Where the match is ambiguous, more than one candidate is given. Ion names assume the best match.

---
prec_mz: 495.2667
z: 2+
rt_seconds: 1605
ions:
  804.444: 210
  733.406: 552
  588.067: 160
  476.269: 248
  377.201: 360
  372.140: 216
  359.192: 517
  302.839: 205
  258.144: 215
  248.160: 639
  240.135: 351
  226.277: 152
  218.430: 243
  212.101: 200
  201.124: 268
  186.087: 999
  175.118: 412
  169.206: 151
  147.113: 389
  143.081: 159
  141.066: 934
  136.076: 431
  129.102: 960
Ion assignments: 147.113 y1+ +K, 248.160 y2+ +T, 377.201 y3+ +E, 476.269 y4+ +V, 733.406 y7+ +GSL, 804.444 y8+ +A, 186.087 b3+ +GGA, 129.102 y1-H2O+, 359.192 y3-H2O+, 143.081 internal AA, 201.124 internal SL, 240.135 internal GSL-H2O, 258.144 internal GSL
First choice: GGAAGSLVETK
Match probability: 99%
Mods: none
Calculated mass: 988.5189 Da
Termini: one end was not made by the enzyme
Order not shown by the fragments: G1-A3, G5-L7

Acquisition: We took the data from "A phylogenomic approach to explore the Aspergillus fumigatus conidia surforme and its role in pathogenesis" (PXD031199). Recorded for this sample: material: conidial surface peptides (trypsin shaving); medium: potato dextrose agar. Proteins were digested with trypsin. These spectra were measured on Q Exactive HF.